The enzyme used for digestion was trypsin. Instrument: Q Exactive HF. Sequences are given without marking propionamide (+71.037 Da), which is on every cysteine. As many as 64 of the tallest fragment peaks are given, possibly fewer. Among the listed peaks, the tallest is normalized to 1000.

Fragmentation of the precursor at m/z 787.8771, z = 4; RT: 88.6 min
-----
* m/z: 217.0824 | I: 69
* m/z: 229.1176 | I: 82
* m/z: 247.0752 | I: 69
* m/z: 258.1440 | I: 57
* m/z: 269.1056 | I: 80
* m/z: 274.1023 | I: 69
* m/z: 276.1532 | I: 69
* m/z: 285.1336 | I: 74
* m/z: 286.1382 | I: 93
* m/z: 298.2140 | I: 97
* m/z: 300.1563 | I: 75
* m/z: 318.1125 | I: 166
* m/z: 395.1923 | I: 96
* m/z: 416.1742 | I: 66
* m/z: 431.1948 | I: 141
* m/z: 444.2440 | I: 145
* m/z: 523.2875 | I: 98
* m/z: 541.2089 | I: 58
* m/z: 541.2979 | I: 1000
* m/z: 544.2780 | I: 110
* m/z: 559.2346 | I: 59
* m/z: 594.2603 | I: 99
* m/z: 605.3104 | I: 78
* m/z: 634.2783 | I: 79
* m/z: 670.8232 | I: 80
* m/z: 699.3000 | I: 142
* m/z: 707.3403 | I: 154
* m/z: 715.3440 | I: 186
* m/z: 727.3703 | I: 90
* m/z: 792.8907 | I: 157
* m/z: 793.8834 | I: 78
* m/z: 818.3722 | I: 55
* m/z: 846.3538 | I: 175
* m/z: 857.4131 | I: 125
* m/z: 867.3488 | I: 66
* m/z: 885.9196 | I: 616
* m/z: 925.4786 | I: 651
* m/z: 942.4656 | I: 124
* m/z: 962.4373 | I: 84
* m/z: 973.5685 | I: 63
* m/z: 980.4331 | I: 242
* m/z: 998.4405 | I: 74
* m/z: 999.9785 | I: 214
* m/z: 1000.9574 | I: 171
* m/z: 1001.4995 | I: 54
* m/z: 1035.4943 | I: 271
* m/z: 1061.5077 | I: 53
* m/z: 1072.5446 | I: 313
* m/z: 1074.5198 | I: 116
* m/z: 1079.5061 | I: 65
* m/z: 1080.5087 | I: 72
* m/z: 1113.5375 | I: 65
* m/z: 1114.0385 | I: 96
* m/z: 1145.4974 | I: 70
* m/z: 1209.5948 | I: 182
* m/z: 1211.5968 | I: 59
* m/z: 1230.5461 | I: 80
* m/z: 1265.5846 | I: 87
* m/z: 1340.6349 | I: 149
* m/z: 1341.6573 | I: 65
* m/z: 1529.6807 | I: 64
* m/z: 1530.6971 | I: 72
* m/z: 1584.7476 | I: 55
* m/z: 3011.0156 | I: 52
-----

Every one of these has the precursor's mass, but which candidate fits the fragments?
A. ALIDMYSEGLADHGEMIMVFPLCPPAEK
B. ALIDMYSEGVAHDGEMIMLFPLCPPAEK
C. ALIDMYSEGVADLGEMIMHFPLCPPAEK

C.

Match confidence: confident, 99%
Fragment assignments: {"y5": 541.2979, "y8": 925.4786, "y15^2": 885.9196, "y9": 1072.5446, "y18^2": 1035.4943, "b9": 980.4331, "y17^2": 999.9785, "y6": 715.3440, "y10": 1209.5948, "internal GEM": 318.1125, "y13^2": 792.8907, "b6": 707.3403, "y11": 1340.6349, "y4": 444.2440, "internal LGEM": 431.1948, "y14^2": 857.4131, "y16^2": 942.4656, "b5": 544.2780, "y5-H2O": 523.2875, "b3": 298.2140, "y20^2+i": 1114.0385, "internal PPAE": 395.1923, "internal EGV": 286.1382, "y12^2": 727.3703, "b12": 1265.5846, "b9-H2O": 962.4373, "internal ID": 229.1176, "internal MH": 269.1056, "y11^2": 670.8232, "y10^2": 605.3104, "internal ADL": 300.1563, "internal HF": 285.1336, "b10+i": 1080.5087, "y27-NH3^2": 1530.6971, "internal SEG": 274.1023, "internal SE": 217.0824, "y2": 276.1532, "internal DM": 247.0752, "internal MHF": 416.1742, "b10": 1079.5061, "y20^2": 1113.5375, "y2-H2O": 258.1440, "y13": 1584.7476, "b10-H2O": 1061.5077}